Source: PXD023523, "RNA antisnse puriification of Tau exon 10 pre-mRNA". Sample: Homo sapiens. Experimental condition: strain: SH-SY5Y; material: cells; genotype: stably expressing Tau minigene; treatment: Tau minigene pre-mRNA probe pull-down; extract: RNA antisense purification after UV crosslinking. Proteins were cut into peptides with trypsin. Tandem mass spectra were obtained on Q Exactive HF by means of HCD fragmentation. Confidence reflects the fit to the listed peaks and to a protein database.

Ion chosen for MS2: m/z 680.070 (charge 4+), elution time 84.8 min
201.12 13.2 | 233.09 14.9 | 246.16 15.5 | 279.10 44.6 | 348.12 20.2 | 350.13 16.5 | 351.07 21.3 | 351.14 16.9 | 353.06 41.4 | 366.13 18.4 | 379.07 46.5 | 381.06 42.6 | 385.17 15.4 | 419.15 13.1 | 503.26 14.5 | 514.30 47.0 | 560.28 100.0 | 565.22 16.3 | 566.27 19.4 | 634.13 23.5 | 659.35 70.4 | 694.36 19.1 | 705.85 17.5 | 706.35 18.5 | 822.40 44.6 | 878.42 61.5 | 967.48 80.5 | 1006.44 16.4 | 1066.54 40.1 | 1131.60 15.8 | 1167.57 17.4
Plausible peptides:
- YDSAPATDGSGTALGWTVAW[+15.9949]KNNYR, probability 40%
- something else, probability 60%
Neutral mass: 2716.251 Da
Assigned peaks: {"967.48": "y(7)", "279.10": "b(2)", "1066.54": "y(8)", "348.12": "b(3)-H2O", "566.27": "y(4)", "694.36": "y(5)", "706.35": "y(11)^2+ 13C", "366.13": "b(3)", "705.85": "y(11)^2+", "1167.57": "y(9)", "385.17": "internal-PATD", "419.15": "b(4)-H2O"}